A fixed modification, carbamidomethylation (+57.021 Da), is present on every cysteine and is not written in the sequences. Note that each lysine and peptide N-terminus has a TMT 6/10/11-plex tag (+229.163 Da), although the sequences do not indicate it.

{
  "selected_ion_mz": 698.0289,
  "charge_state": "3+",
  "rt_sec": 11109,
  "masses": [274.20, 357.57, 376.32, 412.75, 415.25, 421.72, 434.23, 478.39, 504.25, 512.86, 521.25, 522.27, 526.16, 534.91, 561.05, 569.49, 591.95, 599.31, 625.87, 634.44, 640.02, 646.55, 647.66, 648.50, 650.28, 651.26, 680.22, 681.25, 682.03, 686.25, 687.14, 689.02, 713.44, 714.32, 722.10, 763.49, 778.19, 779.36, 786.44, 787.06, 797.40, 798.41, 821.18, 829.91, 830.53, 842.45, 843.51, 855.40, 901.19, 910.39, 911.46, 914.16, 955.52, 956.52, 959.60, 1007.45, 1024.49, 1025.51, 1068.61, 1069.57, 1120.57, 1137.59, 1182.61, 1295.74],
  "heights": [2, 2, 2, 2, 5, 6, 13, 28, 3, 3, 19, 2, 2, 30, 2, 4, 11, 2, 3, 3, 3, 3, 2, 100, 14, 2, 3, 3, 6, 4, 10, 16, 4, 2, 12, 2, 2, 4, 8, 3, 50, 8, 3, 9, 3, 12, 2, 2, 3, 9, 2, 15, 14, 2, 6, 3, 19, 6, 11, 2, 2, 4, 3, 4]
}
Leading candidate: NAPSDQLINIFESCVR
How sure: confident, 99%
Mods: only the fixed ones | Calculated mass: 2091.0622 Da | Share of listed intensity explained: 80% | Cleavages seen: 12 of 15 | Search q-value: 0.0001 | From protein: Retinoblastoma-like protein 1 (RBL1, P28749) | Position in protein: 406-421 | Order not shown by the fragments: N1-A2, P3-S4, D5-Q6
Explained peaks: 274.20 y2, 415.25 b2, 434.23 y3, 478.39 b7++, 512.86 y8++, 521.25 y4, 522.27 y4 iso1, 534.91 b8++, 569.49 y9++, 591.95 b9++, 599.31 b4, 625.87 y10++, 648.50 b10++, 650.28 y5, 651.26 y5 iso1, 722.10 b11++, 779.36 y6-H2O, 786.44 b12++, 797.40 y6, 798.41 y6 iso1, 829.91 b13++, 842.45 b6, 843.51 b6 iso1, 910.39 y7, 911.46 y7 iso1, 955.52 b7, 956.52 b7 iso1, 959.60 b15++, 1007.45 y8-NH3, 1024.49 y8, 1025.51 y8 iso1, 1068.61 b8, 1069.57 b8 iso1, 1120.57 y9-NH3, 1137.59 y9, 1182.61 b9, 1295.74 b10

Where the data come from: Origin (species): Homo sapiens. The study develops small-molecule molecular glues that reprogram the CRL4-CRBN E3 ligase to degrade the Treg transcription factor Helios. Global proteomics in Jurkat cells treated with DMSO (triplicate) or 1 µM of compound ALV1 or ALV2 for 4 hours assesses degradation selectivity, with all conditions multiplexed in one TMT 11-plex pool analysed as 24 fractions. Recorded for this sample: run type: fraction series; strain: Jurkat; material: cells; health: T-cell acute lymphoblastic leukemia cell line; time: 4 hours; tmt channels: vehicle (DMSO) x3, ALV1 1 µM, ALV2 1 µM; fraction: 3. The protein sample was treated with trypsin for digestion. Instrument: Orbitrap Fusion Lumos, CID. Expect fragment mass errors of up to 0.5 m/z.